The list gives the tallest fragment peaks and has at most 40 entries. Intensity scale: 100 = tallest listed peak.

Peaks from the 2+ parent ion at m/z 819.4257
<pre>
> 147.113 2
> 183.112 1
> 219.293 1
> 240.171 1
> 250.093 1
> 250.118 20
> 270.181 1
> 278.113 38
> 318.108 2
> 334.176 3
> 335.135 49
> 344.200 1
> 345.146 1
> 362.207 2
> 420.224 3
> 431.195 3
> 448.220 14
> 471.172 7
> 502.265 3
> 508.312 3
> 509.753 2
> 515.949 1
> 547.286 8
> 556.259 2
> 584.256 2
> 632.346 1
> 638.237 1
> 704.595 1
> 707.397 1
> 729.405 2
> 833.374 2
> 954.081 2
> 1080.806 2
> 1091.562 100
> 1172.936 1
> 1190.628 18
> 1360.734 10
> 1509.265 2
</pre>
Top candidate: NYGLVPEEDITFIK (90%)
Modified residues: none | Elemental formula: C76H116N16O24 | Monoisotopic mass: 1636.8348 Da | Intensity explained: 90% | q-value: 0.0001 | From protein: Deoxynucleoside triphosphate triphosphohydrolase SAMHD1 (Samhd1, Q60710) | Protein positions: 288-301 | Measured neutral mass: 1636.837 Da
Annotation:
  147.113 y1+
  250.118 a2+
  270.181 internal-GLV
  278.113 b2+
  318.108 b3-NH3+
  334.176 internal-YGL
  335.135 b3+
  362.207 internal-ITF
  420.224 a4+
  431.195 b4-NH3+
  448.220 b4+
  471.172 internal-PEED
  508.312 y4+
  547.286 b5+
  584.256 internal-PEEDI
  1091.562 y9+
  1190.628 y10+
  1360.734 y12+

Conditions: The sample under study is from Mus musculus. Recorded for this sample: material: RNA pull-down eluate from differentiated neuronal cell lysate; extract: desthiobiotinylated RNA affinity purification. Protein digestion was performed with trypsin. Acquired on Q Exactive HF. Where isotope peaks gave a fragment's charge, it was converted to its singly charged m/z.